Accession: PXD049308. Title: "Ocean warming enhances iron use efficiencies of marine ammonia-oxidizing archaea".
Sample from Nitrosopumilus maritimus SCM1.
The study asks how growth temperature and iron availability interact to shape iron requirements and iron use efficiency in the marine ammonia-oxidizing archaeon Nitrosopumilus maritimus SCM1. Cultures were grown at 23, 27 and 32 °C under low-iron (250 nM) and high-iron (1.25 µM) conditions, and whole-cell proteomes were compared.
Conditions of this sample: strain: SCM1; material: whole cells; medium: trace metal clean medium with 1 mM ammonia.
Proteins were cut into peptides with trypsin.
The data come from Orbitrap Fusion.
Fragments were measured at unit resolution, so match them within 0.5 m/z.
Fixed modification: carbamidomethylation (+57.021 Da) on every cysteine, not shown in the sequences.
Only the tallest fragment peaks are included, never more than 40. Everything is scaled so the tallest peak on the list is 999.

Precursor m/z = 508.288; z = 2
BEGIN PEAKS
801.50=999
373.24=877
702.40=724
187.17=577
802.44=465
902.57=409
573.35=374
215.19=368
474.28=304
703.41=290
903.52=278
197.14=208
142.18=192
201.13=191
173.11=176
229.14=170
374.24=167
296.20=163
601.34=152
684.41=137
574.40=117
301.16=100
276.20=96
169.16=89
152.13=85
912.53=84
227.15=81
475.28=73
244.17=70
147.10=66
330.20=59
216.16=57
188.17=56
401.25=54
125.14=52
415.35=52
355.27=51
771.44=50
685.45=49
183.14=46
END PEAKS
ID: LTVEVTPEK
ID confidence: 0.99
Elemental formula: C45H78N10O16; Cleavages seen: 8 of 8; From protein: Peptidyl-prolyl cis-trans isomerase (Nmar_1730, A9A2U9); Taxon: Nitrosopumilus maritimus; Measured neutral mass: 1014.561 Da
Explained peaks: y1 147.10 | a2 187.17 | b2-H2O 197.14 | b2 215.19 | y2 276.20 | b3-H2O 296.20 | y3-H2O 355.27 | y3 373.24 | y3 isotope 374.24 | y7++ 401.25 | a4 415.35 | y4 474.28 | y4 isotope 475.28 | y5 573.35 | y5 isotope 574.40 | y6-H2O 684.41 | y6 702.40 | y6 isotope 703.41 | y7 801.50 | y7 isotope 802.44 | y8 902.57 | y8 isotope 903.52